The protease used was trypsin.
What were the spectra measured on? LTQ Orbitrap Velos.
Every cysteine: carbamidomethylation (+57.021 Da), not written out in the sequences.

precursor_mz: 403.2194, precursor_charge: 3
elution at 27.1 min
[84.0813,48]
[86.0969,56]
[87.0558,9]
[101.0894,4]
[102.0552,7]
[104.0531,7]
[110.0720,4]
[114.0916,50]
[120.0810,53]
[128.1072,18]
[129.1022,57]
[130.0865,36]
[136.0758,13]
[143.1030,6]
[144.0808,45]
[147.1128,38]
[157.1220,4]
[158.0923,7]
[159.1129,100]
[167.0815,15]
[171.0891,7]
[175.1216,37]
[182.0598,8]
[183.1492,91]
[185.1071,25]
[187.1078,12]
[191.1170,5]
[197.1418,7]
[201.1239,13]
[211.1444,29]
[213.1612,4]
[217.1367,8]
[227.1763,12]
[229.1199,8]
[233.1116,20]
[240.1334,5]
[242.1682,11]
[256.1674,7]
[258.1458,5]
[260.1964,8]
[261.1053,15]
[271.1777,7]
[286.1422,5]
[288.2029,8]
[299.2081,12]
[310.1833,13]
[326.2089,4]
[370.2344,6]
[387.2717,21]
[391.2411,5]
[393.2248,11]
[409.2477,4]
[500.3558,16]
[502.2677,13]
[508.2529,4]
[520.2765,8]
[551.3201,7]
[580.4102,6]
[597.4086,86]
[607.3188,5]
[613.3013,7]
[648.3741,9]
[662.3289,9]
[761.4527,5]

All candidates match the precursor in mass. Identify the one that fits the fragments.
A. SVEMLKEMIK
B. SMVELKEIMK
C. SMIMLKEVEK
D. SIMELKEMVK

Choice A, SVEMLKEMIK.

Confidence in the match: confident, 99%
Marked peaks: 84.0813 is K-NH3 immonium | 86.0969 is L/I immonium | 102.0552 is E immonium | 104.0531 is M immonium | 129.1022 is y1-H2O | 130.0865 is y1-NH3 | 147.1128 is y1 | 159.1129 is a2 | 187.1078 is b2 | 260.1964 is y2 | 391.2411 is y3 | 502.2677 is y4-H2O | 520.2765 is y4 | 648.3741 is y5 | 761.4527 is y6